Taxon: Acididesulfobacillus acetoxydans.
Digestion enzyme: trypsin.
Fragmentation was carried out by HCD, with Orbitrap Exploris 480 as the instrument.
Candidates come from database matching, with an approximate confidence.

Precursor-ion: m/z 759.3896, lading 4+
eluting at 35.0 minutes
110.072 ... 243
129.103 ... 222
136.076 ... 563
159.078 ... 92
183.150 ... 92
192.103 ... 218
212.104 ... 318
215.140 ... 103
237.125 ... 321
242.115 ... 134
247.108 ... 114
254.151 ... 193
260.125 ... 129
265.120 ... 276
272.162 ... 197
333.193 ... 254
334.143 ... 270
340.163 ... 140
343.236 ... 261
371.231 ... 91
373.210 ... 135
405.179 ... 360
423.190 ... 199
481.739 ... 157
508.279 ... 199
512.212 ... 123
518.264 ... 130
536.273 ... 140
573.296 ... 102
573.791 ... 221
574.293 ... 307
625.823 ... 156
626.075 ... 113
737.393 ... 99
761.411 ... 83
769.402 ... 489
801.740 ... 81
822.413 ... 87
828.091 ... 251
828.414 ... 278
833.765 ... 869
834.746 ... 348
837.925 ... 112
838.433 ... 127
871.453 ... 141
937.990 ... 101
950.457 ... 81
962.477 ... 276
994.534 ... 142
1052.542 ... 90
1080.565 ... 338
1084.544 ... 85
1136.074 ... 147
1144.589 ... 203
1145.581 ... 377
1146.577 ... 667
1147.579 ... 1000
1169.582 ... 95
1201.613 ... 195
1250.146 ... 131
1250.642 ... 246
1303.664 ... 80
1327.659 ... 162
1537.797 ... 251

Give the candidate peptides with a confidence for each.
YTSALPNQGDLSLHPIGTGPFMFKEWK, secure, 99%

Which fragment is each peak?
833.765 is y22+++, 136.076 is imm. Y, 769.402 is y13++, 405.179 is b4-H2O, 1080.565 is y19++, 237.125 is a2, 212.104 is int(PN), 265.120 is b2, 334.143 is b3-H2O, 333.193 is y2, 1537.797 is y13, 1250.642 is y22++ isotope, 110.072 is imm. H, 129.103 is y1-H2O, 1144.589 is y20++, 423.190 is b4, 508.279 is a5, 272.162 is int(SAL), 1201.613 is y21++, 254.151 is int(SAL-H2O), 1327.659 is y11, 1136.074 is y20-NH3++, 994.534 is y17++, 871.453 is y23+++, 340.163 is int(PNQ), 536.273 is b5, 373.210 is int(TSAL), 242.115 is int(TSA-H2O), 1250.146 is y22++, 518.264 is b5-H2O, 260.125 is int(TSA), 838.433 is y14++ isotope, 512.212 is int(PNQGD), 247.108 is b2-H2O, 837.925 is y14++, 937.990 is y16++, 737.393 is y5, 1169.582 is y9, 159.078 is int(SA)

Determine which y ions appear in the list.
y2, y5, y9, y11, y13, y14, y16, y17, y19, y20, y21, y22 and y23.